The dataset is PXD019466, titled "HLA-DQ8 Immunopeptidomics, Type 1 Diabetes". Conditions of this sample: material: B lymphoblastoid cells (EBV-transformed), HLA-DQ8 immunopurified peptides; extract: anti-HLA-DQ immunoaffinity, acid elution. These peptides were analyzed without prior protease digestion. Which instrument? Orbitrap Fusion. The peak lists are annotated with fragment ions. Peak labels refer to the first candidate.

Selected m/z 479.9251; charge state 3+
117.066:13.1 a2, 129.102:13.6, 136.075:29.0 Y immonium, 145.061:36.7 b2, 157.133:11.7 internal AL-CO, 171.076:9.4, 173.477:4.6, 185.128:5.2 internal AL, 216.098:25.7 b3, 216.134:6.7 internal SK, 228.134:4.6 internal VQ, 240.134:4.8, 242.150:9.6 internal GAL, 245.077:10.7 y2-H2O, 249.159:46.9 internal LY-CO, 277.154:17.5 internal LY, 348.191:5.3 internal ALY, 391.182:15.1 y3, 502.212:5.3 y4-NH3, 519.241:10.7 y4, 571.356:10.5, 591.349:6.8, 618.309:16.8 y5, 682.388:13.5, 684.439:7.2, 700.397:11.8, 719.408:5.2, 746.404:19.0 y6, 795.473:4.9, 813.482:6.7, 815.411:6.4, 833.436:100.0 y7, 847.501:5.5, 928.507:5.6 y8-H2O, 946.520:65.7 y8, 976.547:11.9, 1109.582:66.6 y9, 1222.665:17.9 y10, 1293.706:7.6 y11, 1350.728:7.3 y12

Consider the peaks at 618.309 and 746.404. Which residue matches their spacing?
Gap: 128.095 | Match: lysine (K) | Residue mass: 128.095

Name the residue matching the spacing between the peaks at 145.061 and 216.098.
The gap comes to 71.037. The residue that fits is alanine (A), residue mass 71.037.

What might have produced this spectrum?
* SGALYISKVQKED (0.99)

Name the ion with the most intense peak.
Ion: y7. m/z: 833.436. Corresponds to the last 7 residues (SKVQKED), charge 1+.

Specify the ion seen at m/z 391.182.
The peak at m/z 391.182 comes from y3, that is, the last 3 residues (KED), charge 1+.